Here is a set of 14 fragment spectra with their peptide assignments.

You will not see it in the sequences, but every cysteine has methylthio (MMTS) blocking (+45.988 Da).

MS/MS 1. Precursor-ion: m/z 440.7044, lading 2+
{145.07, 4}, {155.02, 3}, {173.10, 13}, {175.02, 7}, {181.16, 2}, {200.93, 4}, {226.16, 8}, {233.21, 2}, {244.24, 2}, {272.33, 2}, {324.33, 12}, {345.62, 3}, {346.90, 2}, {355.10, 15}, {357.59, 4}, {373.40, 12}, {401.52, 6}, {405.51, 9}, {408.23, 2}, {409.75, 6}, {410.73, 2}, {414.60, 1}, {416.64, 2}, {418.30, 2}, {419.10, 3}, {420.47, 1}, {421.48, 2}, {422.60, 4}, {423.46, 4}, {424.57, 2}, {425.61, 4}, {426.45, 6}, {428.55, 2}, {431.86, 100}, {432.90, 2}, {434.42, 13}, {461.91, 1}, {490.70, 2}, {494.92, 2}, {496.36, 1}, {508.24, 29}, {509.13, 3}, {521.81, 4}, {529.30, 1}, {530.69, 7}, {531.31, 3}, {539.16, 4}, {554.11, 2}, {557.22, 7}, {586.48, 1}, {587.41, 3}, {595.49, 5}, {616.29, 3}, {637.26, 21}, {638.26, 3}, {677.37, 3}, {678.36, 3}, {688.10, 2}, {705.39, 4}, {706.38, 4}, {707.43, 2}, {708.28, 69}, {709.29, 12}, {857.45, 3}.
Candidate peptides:
- ATAEAICR [0.99]
Annotation:
a2+	145.07
b2-H2O+	155.02
b2+	173.10
y1+	175.02
b3-H2O+	226.16
b4-H2O+ or y6++	355.10
y7++	405.51
y3-H2O+	419.10
parent-H2O++	431.86
y4+	508.24
y4+ isotope	509.13
b6+	557.22
y5+	637.26
y5+ isotope	638.26
y6+	708.28
y6+ isotope	709.29

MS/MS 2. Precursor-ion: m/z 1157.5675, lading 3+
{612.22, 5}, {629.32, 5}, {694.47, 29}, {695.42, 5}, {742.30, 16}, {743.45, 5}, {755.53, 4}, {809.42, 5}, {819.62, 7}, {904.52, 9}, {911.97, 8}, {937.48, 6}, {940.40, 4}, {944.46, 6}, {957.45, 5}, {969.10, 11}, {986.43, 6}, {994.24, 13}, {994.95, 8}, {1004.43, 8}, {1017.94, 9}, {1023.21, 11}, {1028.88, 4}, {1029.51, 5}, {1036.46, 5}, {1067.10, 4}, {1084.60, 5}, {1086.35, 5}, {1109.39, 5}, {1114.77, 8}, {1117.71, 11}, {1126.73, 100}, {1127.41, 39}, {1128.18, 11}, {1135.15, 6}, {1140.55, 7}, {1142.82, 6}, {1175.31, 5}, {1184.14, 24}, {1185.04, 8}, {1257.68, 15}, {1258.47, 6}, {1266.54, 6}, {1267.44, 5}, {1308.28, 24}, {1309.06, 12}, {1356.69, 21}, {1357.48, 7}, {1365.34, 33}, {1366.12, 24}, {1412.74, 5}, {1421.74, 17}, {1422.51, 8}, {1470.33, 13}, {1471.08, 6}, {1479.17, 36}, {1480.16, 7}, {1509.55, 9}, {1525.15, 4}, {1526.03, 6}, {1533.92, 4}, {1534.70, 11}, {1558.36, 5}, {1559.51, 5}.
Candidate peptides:
- [+42.0106]-SGSIQNLNTFDPFADAIKGADDDVQDGLVHIR [0.99]
Annotation:
b6-NH3+	612.22
b6+	629.32
y6+	694.47
y6+ isotope	695.42
b7+	742.30
b7+ isotope	743.45
y14++	755.53
y7+	809.42
y17++	911.97
y8+	937.48
b9-NH3+	940.40
b9+	957.45
y18++	969.10
y19++	1004.43
y21-H2O++	1117.71
y21++	1126.73
y22++	1184.14
y23++	1257.68
y11+	1266.54
y11+ isotope	1267.44
y24++	1308.28
y25++	1365.34
y26++	1421.74
y27++	1479.17
y14+	1509.55
b14+	1534.70

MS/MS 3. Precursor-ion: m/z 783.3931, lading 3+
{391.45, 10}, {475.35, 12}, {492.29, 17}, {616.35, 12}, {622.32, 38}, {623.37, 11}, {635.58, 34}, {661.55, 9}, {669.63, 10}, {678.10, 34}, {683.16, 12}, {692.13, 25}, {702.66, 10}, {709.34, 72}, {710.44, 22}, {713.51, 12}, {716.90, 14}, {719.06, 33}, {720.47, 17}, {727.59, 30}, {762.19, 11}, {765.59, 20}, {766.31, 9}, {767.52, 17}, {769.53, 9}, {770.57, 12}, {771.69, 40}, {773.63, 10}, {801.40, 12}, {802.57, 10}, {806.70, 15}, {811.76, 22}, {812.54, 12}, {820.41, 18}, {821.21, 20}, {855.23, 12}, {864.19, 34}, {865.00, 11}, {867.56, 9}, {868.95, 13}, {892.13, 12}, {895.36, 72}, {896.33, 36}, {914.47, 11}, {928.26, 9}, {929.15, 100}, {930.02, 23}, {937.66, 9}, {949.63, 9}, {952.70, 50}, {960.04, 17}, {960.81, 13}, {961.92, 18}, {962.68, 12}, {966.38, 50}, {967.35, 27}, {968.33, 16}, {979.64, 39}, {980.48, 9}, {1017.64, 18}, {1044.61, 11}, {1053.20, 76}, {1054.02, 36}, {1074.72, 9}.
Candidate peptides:
- NEFTPLGGPIKDIAWSFDNAR [0.99]
Annotation:
y4+	475.35
b4+	492.29
y5+	622.32
y5+ isotope	623.37
b12++	635.58
b13++	692.13
y6+	709.34
y6+ isotope	710.44
b14++	727.59
b15++	820.41
b16++	864.19
y7+	895.36
y7+ isotope	896.33
y17++	929.15
b17++	937.66
y8+	966.38
y8+ isotope	967.35
y18++	979.64
y19++	1053.20

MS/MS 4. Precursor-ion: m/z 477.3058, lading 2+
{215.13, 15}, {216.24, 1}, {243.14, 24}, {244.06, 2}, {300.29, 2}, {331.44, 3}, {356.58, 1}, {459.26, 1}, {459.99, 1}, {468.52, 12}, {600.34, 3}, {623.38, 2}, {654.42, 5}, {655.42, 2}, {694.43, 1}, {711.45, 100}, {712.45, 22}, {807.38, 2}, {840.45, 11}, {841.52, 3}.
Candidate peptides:
- IEGPLIALK [0.99]
Annotation:
a2+	215.13
b2+	243.14
b3+	300.29
y3+	331.44
parent-H2O++	468.52
b6+	623.38
y6+	654.42
y6+ isotope	655.42
y7+	711.45
y7+ isotope	712.45
y8+	840.45
y8+ isotope	841.52

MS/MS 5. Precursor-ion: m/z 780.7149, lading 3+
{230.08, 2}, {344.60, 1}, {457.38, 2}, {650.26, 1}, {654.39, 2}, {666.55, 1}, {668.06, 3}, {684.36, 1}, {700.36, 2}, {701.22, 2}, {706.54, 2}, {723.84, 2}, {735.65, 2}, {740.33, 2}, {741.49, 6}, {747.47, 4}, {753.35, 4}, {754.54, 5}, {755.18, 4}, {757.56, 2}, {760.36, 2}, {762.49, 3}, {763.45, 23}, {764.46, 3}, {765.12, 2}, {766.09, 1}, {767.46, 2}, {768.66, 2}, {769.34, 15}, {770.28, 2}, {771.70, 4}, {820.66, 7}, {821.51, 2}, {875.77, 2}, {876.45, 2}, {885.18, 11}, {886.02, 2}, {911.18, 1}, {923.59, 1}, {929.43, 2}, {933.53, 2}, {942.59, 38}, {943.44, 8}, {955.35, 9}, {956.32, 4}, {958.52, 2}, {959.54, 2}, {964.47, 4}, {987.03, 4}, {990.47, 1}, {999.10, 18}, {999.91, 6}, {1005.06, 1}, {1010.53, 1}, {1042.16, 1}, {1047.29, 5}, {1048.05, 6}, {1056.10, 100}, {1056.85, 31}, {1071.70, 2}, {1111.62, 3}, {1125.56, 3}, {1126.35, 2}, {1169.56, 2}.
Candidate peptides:
- TQNLDELDLETIWDEQHLK [0.99]
Annotation:
b4+	457.38
y5+	654.39
y6+	769.34
y6+ isotope	770.28
y13++	820.66
y14++	885.18
y15++	942.59
y7+	955.35
y7+ isotope	956.32
y16++	999.10
y17++	1056.10
y9+	1169.56

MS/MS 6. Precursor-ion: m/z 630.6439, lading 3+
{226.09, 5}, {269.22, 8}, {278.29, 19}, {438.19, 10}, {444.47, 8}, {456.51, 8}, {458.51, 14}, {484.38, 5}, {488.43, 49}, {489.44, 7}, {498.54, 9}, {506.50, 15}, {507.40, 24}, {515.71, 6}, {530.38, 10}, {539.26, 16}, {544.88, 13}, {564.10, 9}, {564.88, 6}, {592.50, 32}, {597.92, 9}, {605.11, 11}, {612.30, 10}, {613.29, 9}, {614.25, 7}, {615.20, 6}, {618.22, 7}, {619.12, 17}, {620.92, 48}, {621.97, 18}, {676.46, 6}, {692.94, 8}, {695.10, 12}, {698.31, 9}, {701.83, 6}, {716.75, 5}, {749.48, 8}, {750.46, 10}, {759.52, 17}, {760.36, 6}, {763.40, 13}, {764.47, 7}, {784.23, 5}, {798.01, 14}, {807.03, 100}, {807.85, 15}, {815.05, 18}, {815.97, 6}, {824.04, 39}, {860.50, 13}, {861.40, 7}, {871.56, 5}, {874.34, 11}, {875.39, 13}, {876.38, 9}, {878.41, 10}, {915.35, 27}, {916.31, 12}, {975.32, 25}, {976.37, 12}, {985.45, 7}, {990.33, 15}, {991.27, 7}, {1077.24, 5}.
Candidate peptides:
- DKEEGKDIPDSAVLDMK [0.99]
Annotation:
b2-H2O+	226.09
y2+	278.29
b8++	458.51
y9++	488.43
y10++	544.88
y16+++	592.50
y5+	605.11
y6+	676.46
b13++	692.94
y13++	695.10
b14++	749.48
y14++	759.52
y7+	763.40
y7+ isotope	764.47
b15-H2O++	798.01
b15++	807.03
y15-H2O++	815.05
y15++	824.04
y8+	878.41
b8+	915.35
b8+ isotope	916.31
y9+	975.32
y9+ isotope	976.37

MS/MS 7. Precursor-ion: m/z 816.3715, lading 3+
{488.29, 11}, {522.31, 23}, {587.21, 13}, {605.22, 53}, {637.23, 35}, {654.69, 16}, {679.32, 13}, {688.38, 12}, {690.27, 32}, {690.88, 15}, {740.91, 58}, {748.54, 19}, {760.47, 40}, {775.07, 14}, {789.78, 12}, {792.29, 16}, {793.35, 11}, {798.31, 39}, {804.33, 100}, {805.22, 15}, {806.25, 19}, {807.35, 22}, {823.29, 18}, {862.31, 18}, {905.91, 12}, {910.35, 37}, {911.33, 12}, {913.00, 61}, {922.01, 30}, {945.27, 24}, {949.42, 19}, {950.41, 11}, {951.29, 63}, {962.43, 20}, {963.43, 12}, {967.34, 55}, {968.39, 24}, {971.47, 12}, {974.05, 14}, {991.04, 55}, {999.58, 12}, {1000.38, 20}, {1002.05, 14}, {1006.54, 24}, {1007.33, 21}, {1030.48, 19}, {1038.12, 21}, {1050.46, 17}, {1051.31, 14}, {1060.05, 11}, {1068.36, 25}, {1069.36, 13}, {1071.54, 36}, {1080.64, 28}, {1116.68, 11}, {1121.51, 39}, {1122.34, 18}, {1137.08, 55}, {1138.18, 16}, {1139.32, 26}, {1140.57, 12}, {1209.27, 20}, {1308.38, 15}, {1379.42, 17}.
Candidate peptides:
- VSCLGVTEDGMAVATGSWDSFLR [0.99]
Annotation:
y4+	522.31
b6-H2O+	587.21
b6+ or b12++	605.22
y5+	637.23
b13++	654.69
b14++	690.27
b15++	740.91
b16-H2O++	760.47
y6-NH3+	806.25
y6+	823.29
b18++	905.91
y7+	910.35
y7+ isotope	911.33
y17++	922.01
y8+	967.34
y8+ isotope	968.39
y18++	971.47
y19++	1000.38
y9-H2O+	1050.46
y9-H2O+ isotope	1051.31
y9+	1068.36
y9+ isotope	1069.36
b21-H2O++	1071.54
b21++	1080.64
b22++	1137.08
y10+	1139.32
b13+	1308.38
b14+	1379.42

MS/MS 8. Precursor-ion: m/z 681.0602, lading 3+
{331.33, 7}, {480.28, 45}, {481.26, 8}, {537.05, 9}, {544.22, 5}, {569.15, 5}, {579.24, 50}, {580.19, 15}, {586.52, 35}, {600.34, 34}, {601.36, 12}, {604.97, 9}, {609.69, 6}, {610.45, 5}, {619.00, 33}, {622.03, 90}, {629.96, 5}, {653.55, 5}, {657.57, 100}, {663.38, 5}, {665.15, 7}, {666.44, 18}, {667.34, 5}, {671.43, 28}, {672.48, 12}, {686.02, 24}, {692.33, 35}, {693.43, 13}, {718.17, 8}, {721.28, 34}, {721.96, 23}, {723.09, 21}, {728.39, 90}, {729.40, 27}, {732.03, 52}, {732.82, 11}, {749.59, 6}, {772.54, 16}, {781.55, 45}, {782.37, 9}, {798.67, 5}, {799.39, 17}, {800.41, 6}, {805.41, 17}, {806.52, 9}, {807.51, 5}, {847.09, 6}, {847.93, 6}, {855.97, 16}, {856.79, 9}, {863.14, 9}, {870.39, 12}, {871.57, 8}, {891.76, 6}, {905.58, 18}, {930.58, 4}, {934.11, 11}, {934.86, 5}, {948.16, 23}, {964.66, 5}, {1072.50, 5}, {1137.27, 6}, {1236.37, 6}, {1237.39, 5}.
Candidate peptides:
- LVQIEYALAAVAAGAPSVGLK [0.90]
Annotation:
b10++	537.05
b11++	586.52
y6+	600.34
y6+ isotope	601.36
b12++	622.03
b13++	657.57
y7+	671.43
y7+ isotope	672.48
b14++	686.02
b15++	721.28
y8+	728.39
y8+ isotope	729.40
y9+	799.39
b18++	863.14
y10+	870.39
y10+ isotope	871.57
b19++	891.76
b8+	930.58
b20++	948.16
y20++	964.66
b10+	1072.50

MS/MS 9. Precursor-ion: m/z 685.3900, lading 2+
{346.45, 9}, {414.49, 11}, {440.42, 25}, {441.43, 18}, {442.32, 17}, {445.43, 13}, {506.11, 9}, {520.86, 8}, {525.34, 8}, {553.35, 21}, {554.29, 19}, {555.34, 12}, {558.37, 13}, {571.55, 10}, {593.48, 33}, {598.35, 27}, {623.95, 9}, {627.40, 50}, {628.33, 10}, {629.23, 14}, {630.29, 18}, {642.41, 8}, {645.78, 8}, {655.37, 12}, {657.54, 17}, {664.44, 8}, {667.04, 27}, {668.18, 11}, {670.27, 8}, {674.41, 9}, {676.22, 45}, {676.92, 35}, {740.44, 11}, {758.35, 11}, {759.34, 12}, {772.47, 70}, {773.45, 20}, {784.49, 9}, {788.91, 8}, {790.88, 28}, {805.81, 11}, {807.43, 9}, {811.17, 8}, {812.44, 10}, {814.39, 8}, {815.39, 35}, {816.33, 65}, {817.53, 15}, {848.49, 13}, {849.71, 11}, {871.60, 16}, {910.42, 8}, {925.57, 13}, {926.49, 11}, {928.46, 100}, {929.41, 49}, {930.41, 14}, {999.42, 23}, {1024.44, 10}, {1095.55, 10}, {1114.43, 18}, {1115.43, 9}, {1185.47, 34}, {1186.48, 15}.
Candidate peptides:
- AIADAGVDVIVAGAK [0.99]
Annotation:
y5+	445.43
y6+	558.37
y13++	593.48
b7+	598.35
y7+	657.54
parent-H2O++	676.22
y8+	772.47
y8+ isotope	773.45
b9+	812.44
y9+	871.60
b10+	925.57
y10+	928.46
y10+ isotope	929.41
y11+	999.42
b11+	1024.44
b12+	1095.55
y12+	1114.43
y12+ isotope	1115.43
y13+	1185.47
y13+ isotope	1186.48

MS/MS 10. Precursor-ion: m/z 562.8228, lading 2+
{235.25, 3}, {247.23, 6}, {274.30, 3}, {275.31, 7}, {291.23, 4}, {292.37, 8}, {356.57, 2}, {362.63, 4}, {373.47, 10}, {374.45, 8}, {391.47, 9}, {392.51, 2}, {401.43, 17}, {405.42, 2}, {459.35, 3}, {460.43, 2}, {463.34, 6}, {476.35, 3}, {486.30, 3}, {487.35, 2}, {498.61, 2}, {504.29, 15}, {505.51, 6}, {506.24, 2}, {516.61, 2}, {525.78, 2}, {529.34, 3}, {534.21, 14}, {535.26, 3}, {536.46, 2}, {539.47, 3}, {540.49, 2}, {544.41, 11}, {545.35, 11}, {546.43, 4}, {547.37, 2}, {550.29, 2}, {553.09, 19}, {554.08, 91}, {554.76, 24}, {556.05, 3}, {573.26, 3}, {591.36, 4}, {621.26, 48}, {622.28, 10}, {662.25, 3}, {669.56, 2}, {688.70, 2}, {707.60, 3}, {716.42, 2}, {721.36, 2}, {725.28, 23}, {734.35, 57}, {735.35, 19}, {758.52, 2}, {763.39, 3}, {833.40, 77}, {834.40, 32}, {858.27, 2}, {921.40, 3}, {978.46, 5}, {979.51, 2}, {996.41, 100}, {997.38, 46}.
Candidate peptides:
- KYVISATASGK [0.90]
Annotation:
y3+	291.23
y5+	463.34
a4+	476.35
b4-H2O+	486.30
b4+	504.29
y6+	534.21
y6+ isotope	535.26
parent-H2O++	554.08
parent-NH3++	554.76
b5-H2O+	573.26
b5+	591.36
y7+	621.26
y7+ isotope	622.28
b6+	662.25
y8-H2O+	716.42
y8+	734.35
y8+ isotope	735.35
b7+	763.39
y9+	833.40
b9+	921.40
y10+	996.41
y10+ isotope	997.38

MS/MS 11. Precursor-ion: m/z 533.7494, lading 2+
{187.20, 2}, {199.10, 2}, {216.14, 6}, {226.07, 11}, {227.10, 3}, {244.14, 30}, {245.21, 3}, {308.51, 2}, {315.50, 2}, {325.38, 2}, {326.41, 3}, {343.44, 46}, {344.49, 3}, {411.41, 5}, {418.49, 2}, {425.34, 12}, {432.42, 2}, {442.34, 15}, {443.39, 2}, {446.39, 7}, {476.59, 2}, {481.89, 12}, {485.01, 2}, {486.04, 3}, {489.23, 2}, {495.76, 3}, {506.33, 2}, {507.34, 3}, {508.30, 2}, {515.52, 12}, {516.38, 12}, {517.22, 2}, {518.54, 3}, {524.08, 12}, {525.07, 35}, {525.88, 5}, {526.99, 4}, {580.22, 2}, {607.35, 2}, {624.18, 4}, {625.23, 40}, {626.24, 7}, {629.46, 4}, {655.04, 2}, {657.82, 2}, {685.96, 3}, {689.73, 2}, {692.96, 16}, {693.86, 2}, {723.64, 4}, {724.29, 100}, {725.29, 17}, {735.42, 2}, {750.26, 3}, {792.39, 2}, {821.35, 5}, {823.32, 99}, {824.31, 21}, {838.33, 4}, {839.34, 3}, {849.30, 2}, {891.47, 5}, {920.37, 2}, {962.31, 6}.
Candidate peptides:
- NEVVTVCEK [0.99]
Annotation:
a2+	216.14
b2-H2O+	226.07
b2+	244.14
b3+	343.44
y3+ or b4-NH3+	425.34
b4+	442.34
b4+ isotope	443.39
y4-H2O+	506.33
y4-NH3+	507.34
y4+	524.08
parent-H2O++	525.07
y5+	625.23
y5+ isotope	626.24
y6+	724.29
y6+ isotope	725.29
y7+	823.32
y7+ isotope	824.31
b8+	920.37

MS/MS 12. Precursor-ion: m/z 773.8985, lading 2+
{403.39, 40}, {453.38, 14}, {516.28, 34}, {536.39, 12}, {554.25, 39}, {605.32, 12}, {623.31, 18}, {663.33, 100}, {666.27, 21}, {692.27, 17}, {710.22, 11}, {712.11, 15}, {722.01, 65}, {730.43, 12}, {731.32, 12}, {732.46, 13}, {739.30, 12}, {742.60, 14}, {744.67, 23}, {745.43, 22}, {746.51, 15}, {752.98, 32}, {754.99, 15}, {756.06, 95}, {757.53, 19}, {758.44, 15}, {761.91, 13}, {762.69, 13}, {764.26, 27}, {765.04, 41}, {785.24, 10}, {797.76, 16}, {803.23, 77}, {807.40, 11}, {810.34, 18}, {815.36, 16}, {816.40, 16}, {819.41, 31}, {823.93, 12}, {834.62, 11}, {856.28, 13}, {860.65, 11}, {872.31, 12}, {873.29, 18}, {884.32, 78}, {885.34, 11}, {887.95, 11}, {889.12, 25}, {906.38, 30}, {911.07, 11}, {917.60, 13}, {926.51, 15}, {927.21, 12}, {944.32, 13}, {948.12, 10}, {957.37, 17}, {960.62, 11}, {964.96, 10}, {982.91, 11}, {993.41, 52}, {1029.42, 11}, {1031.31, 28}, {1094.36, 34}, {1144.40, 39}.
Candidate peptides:
- [-17.0265]-QDLLTSSGVFLGGNR [0.99]
Annotation:
y4+	403.39
y5+	516.28
b5+	554.25
b6-H2O+	623.31
y6+	663.33
b7-H2O+	710.22
parent-H2O++	765.04
b8+	785.24
y8+	819.41
b9+	884.32
b9+ isotope	885.34
y9+	906.38
y10+	993.41
b10+	1031.31
y11+	1094.36
b11+	1144.40

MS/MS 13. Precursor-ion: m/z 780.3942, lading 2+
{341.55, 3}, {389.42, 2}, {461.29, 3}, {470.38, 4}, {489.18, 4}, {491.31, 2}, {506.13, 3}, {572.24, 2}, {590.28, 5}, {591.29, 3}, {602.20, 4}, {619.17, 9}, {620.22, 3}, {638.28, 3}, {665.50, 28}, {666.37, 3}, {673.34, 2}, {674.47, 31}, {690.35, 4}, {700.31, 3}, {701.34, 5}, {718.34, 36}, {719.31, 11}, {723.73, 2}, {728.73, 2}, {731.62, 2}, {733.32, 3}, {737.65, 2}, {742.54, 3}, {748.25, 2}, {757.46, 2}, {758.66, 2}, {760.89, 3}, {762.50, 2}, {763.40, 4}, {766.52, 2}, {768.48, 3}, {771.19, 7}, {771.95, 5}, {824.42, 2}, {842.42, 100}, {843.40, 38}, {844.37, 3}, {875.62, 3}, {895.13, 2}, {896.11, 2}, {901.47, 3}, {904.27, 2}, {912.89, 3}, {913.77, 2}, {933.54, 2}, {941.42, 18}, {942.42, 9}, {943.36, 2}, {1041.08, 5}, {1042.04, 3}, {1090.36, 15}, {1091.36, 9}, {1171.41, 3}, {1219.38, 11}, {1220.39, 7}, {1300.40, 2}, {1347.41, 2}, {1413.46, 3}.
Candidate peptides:
- LVQECVPENLELK [0.99]
Annotation:
b4+	470.38
b5-NH3+	602.20
b5+	619.17
b5+ isotope	620.22
y11-H2O++	665.50
y11++	674.47
b6-H2O+	700.31
b6-NH3+	701.34
b6+	718.34
b6+ isotope	719.31
y7-H2O+	824.42
y7+	842.42
y7+ isotope	843.40
y8+	941.42
y8+ isotope	942.42
y9+	1090.36
y9+ isotope	1091.36
b10+	1171.41
y10+	1219.38
y10+ isotope	1220.39
b11+	1300.40
y11+	1347.41
b12+	1413.46

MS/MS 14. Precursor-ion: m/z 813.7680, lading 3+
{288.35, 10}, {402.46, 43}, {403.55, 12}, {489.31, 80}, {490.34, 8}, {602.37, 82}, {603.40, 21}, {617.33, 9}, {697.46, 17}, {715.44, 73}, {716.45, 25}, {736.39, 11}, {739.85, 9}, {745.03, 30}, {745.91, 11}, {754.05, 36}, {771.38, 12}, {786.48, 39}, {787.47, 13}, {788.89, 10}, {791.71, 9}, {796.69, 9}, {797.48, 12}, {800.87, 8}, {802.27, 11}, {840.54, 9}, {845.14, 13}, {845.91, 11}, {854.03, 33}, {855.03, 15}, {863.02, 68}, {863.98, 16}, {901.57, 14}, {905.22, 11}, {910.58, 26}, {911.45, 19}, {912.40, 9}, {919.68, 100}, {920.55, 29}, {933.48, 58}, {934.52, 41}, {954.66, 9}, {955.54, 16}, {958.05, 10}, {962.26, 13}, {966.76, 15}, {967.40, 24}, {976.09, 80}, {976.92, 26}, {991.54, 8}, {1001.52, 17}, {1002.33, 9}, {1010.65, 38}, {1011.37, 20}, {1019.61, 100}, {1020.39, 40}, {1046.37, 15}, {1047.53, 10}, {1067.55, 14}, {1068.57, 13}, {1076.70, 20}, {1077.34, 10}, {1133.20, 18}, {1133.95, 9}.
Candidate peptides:
- TKDLGGQATTQEYIFAIISNLR [0.99]
Annotation:
y2+	288.35
y4+	489.31
y4+ isotope	490.34
y5+	602.37
y5+ isotope	603.40
b13++ or y6-H2O+	697.46
y6+	715.44
y6+ isotope	716.45
b14-H2O++	745.03
b14++	754.05
b8+	771.38
y7+	786.48
y7+ isotope	787.47
b16-H2O++	854.03
b16++	863.02
b17-H2O++	910.58
b17++	919.68
y8+	933.48
b10-H2O+	955.54
b18++	976.09
y18++	991.54
b19-H2O++	1010.65
b19++	1019.61
b20-H2O++	1067.55
b20++	1076.70
b21++	1133.20

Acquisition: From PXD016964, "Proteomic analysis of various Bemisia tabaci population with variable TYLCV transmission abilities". The sample derives from Bemisia tabaci. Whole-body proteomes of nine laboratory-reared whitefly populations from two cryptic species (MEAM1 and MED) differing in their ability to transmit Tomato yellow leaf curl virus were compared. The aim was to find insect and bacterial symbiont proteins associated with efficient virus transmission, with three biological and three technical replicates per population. Recorded for this sample: material: whole adult insects; medium: cotton seedlings. Protease used: trypsin. The measurements were made on LTQ Orbitrap Velos. Fragment m/z values are accurate only to about 0.5.